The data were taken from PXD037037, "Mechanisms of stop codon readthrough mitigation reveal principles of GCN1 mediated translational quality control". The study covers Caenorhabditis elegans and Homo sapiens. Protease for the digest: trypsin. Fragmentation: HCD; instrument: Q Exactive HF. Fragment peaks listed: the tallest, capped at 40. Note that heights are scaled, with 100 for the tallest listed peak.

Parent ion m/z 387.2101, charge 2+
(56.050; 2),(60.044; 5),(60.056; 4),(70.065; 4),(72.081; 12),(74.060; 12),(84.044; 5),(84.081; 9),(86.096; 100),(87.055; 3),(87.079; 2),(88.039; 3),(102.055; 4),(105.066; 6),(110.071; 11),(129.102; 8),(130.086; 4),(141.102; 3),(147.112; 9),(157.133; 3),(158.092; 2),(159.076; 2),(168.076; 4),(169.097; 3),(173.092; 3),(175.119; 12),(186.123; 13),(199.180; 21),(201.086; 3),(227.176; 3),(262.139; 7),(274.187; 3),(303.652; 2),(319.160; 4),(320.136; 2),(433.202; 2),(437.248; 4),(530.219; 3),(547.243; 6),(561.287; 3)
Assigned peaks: y1 = 147.11 | y2 = 262.14 | y3 = 319.16 | y4 = 433.20 | y5 = 547.24 | b2 = 227.18 | y1-H2O = 129.10 | y1-NH3 = 130.09 | y5-NH3 = 530.22 | b4-H2O = 437.25 | a2 = 199.18 | immonium K-NH3 = 84.08 | immonium L/I = 86.10 | immonium N = 87.06 | immonium D = 88.04
Sequence: LLNNGDK [99%]
PTMs: none | Chemical formula: C32H56N10O12 | Calculated monoisotopic mass: 772.4079 Da | Error: -2.9 ppm | Share of listed intensity explained: 60% | Bond coverage: 5 of 6 | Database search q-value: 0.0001 | Protein's organism: Homo sapiens | Observed mass: 772.406 Da